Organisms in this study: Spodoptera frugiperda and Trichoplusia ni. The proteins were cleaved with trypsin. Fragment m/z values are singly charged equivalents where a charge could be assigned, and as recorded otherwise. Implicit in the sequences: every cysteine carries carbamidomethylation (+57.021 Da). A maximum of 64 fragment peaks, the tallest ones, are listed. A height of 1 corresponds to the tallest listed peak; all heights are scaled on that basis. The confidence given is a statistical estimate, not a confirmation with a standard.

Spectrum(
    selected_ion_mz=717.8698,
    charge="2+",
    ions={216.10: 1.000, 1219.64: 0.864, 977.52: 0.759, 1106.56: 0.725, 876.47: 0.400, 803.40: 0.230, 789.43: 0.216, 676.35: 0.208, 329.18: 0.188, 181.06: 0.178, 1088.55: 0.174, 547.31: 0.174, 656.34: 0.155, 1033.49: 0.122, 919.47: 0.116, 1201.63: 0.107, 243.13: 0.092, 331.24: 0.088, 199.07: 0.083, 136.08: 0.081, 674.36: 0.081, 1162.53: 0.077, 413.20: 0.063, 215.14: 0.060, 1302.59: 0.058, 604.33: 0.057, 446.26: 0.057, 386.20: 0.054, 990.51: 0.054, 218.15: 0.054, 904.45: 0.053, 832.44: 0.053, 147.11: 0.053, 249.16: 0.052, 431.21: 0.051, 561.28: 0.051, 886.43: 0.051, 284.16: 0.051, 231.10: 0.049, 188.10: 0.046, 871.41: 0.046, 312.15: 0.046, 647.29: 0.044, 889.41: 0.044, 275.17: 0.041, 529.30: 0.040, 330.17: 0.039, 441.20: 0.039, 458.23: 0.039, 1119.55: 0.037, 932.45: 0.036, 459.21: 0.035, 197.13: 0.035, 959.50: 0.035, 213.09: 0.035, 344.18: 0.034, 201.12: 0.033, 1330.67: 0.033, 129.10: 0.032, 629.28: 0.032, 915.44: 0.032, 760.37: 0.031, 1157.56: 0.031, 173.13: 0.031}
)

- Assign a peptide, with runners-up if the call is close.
  SQLETSLETDLAK (confidence 99%)

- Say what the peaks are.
  147.11 y1, 218.15 y2, 331.24 y3, 446.26 y4, 547.31 y5, 676.35 y6, 789.43 y7, 876.47 y8, 977.52 y9, 1106.56 y10, 1219.64 y11, 216.10 b2, 329.18 b3, 458.23 b4, 129.10 y1-H2O, 201.12 y2-NH3, 529.30 y5-H2O, 330.17 y6-NH3++, 959.50 y9-H2O, 1088.55 y10-H2O, 1201.63 y11-H2O, 1330.67 y12-NH3, 199.07 b2-NH3, 312.15 b3-NH3, 441.20 b4-NH3, 629.28 b6-NH3, 871.41 b8-NH3, 188.10 a2, 213.09 int(ET-H2O), 215.14 int(LE-CO), 231.10 int(ET), 243.13 int(LE), 344.18 int(LET), 431.21 int(LETS), 459.21 int(LETD)

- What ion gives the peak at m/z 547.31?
  Ion y5 is the peak at m/z 547.31: the last 5 residues (TDLAK), charge 1+.

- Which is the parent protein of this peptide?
  Histone deacetylase 6 isoform X1 (LOC113502051, A0A7E5WEV6, Trichoplusia ni), residues 916 to 928.